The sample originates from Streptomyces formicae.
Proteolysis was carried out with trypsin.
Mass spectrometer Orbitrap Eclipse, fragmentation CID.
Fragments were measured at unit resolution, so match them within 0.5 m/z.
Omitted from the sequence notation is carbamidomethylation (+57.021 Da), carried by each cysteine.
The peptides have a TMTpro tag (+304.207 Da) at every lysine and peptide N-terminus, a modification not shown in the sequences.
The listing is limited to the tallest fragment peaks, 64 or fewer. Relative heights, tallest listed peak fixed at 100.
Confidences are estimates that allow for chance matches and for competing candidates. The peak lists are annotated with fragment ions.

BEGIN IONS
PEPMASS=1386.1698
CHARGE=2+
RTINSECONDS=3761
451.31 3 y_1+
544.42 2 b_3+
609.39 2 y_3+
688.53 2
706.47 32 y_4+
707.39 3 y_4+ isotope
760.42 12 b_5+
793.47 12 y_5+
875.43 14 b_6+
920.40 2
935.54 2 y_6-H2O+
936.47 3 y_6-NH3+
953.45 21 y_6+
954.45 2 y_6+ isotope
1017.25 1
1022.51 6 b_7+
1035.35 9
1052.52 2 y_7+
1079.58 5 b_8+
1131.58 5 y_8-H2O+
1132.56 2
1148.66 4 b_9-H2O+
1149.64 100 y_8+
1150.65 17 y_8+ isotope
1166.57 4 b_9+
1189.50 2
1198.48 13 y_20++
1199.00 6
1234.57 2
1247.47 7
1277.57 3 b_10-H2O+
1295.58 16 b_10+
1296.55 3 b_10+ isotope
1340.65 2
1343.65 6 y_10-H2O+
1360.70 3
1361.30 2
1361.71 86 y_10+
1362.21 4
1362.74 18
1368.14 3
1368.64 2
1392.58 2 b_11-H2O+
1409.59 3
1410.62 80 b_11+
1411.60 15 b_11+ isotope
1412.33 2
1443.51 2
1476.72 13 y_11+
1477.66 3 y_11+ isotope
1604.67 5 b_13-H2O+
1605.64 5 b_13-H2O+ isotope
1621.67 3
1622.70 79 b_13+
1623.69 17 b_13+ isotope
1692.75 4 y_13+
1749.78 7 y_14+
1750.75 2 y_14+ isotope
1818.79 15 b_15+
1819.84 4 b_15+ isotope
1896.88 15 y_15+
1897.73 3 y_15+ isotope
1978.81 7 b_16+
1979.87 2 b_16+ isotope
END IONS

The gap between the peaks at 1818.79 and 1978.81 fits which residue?
Observed difference: 160.02. Matching residue: cysteine (C) with carbamidomethylation. Residue mass: 160.03.

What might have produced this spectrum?
APATDDFGSEDPDPVCSPGTK
Confidence: 99%